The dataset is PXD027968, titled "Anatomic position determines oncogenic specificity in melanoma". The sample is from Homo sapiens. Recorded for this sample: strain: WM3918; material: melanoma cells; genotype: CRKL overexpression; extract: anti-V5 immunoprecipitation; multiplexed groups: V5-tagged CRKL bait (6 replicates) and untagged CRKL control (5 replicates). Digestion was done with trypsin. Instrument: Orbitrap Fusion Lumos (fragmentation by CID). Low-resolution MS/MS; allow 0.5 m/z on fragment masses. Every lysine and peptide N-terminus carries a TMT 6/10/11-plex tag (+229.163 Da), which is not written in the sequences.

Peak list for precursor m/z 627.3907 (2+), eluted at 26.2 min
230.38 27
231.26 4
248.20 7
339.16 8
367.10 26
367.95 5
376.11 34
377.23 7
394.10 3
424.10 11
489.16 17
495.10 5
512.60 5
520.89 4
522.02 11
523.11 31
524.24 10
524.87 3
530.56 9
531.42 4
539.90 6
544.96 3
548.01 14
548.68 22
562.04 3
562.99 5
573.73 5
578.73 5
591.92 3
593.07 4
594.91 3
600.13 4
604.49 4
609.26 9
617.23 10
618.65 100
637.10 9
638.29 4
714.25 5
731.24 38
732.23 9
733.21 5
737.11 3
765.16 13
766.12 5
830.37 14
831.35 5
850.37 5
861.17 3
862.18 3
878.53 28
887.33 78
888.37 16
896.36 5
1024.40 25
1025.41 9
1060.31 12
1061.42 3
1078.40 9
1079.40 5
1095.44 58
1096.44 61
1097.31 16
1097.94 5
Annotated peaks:
339.16 a1
367.10 b1
367.95 b1 isotope
376.11 y1
377.23 y1 isotope
424.10 b2
489.16 y2
495.10 a3
523.11 b3
524.24 b3 isotope
600.13 y3-NH3
617.23 y3
618.65 p-H2O^2+
637.10 b4
638.29 b4 isotope
714.25 y4-NH3
731.24 y4
732.23 y4 isotope
765.16 b5
766.12 b5 isotope
830.37 y5
831.35 y5 isotope
850.37 a6
887.33 y6
888.37 y6 isotope
Candidate: HGVNQLK
How sure: very strong
Molecular formula: C50[13C]8H98N14[15N]2O14
Calculated monoisotopic mass: 1252.7658 Da
Precursor error: +0.9 ppm
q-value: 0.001
Specificity: one end was not made by the enzyme
Order not fixed by the main ion series: none